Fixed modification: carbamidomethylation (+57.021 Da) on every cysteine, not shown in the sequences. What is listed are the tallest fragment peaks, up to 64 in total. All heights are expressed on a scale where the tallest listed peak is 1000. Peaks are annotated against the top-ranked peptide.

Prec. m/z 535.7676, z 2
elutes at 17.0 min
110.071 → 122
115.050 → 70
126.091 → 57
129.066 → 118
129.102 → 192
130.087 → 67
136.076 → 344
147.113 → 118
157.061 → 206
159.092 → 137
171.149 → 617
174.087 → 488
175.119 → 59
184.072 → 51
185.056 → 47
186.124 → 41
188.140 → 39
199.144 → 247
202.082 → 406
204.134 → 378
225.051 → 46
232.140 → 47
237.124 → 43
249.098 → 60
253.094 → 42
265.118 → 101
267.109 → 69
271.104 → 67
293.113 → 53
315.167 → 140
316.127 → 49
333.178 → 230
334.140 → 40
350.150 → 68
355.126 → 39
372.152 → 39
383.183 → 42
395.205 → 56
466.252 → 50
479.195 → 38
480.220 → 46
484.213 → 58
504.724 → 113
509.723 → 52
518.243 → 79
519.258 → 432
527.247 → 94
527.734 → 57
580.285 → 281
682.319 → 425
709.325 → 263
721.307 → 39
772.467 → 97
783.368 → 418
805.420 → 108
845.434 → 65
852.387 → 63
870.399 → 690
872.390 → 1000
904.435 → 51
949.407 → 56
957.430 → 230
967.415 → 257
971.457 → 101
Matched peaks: y1 175.119, y2 232.140, y3 395.205, y5 580.285, y6 709.325, y7 872.390, y8 971.457, b2 199.144, a2 171.149, imm Y 136.076
Leading candidate: VVYENAYGR
Reliability: very high, 99%
Alternatives: none
Formula: C48H71N13O15; Calculated mass: 1069.5193 Da; Error: +1.3 ppm; Backbone bonds with an ion: 7 of 8; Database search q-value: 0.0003; Protein match: Thioredoxin reductase 1, cytoplasmic (Txnrd1, Q9JMH6); Protein positions: 239-247; Species: Mus musculus; Observed mass: 1069.521 Da
Likely co-fragmented peptide: NSSTYWEGK, 2+, precursor 536.24. Ions: y1 147.113, b2 202.082, y2 204.134, y3 333.178, y4 519.258, y5 682.319, y6 783.368, y7 870.399, y8 957.430

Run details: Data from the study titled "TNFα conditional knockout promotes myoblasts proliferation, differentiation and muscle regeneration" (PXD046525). Organism(s): Mus musculus. Sample conditions: material: primary myoblasts; genotype: floxed control (Tnf flox); time: 2 days differentiation; extract: cytoplasmic protein fraction. The digesting enzyme was trypsin. Spectra from Orbitrap Exploris 480, fragmentation method HCD.